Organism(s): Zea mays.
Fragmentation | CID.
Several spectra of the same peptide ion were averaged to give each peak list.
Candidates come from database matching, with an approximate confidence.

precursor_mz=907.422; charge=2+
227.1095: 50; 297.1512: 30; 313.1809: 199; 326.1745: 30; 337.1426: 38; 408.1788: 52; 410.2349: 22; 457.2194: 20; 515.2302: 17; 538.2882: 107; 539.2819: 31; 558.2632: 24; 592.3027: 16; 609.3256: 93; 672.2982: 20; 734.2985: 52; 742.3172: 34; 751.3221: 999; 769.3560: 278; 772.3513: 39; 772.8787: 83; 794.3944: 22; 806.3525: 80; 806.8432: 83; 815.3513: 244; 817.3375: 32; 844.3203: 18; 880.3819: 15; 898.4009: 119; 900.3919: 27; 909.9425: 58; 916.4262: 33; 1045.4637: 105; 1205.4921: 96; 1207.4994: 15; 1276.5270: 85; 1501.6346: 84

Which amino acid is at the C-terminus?
Histidine, written H.

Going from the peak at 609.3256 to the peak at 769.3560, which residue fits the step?
Taking the difference yields 160.0304, in agreement with cysteine (C) with carbamidomethylation, residue mass 160.0306.

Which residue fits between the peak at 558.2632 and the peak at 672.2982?
Spacing 114.0350 -> asparagine (N), residue mass 114.0429.

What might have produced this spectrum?
  AIQPGAAC(cam)FEPNTMVAH, probability 99%

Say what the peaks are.
- 227.11: y(2)
- 297.15: int PGAA
- 313.18: b(3)
- 326.17: y(3)
- 410.23: b(4)
- 457.22: y(4)
- 538.29: b(6)
- 558.26: y(5)
- 592.30: b(7)-NH3
- 609.33: b(7)
- 672.30: y(6)
- 742.32: y(14)-H2O++
- 751.32: y(14)++
- 769.36: b(8)
- 806.35: y(15)-H2O++
- 806.84: y(15)-NH3++
- 815.35: y(15)++
- 880.38: y(8)-H2O
- 898.40: y(8)
- 916.43: b(9)
- 1045.46: b(10)
- 1205.49: y(10)
- 1276.53: y(11)
- 1501.63: y(14)

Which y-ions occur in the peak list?
y2, y3, y4, y5, y6, y8, y10, y11, y14 and y15.

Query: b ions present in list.
b3, b4, b6, b7, b8, b9 and b10.

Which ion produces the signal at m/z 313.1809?
m/z 313.1809: b(3), the first 3 residues (AIQ), charge 1+.

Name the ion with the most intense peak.
Peak at m/z 751.3221, assigned y(14)++: the last 14 residues (PGAACFEPNTMVAH), charge 2+.